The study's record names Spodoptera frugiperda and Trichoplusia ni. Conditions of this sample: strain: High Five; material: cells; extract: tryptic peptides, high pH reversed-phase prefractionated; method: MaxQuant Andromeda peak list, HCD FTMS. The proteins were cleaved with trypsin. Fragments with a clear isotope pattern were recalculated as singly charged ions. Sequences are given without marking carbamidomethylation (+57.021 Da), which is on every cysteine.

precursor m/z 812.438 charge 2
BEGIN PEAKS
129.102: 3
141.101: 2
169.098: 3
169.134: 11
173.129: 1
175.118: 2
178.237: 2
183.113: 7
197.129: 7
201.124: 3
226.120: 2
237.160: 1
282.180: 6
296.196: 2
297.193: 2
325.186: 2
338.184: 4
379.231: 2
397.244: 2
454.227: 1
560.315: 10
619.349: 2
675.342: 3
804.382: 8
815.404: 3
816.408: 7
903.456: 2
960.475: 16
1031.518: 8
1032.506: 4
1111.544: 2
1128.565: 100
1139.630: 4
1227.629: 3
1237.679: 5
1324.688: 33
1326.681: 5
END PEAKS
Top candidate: VTVPVPAGVEDGQTVR
Certainty: 0.99
Mods: none
Share of listed intensity explained: 85%
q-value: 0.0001
Protein: DnaJ homolog l(2)tid, mitochondrial (LOC113499809, A0A7E5W676)
Protein positions: 299-314
Identified fragments: PA-CO internal at 141.101, PA internal at 169.098, VP-CO internal at 169.134, a2 at 173.129, y1 at 175.118, b2-H2O at 183.113, VP internal at 197.129, b2 at 201.124, PAG internal at 226.120, b3-H2O at 282.180, VPV internal at 296.196, VPAG internal at 325.186, b4-H2O at 379.231, b4 at 397.244, PAGVE internal at 454.227, y5 at 560.315, y6 at 675.342, y7 at 804.382, y8 at 903.456, y9 at 960.475, y10 at 1031.518, y11-NH3 at 1111.544, y11 at 1128.565, y12 at 1227.629, y13 at 1324.688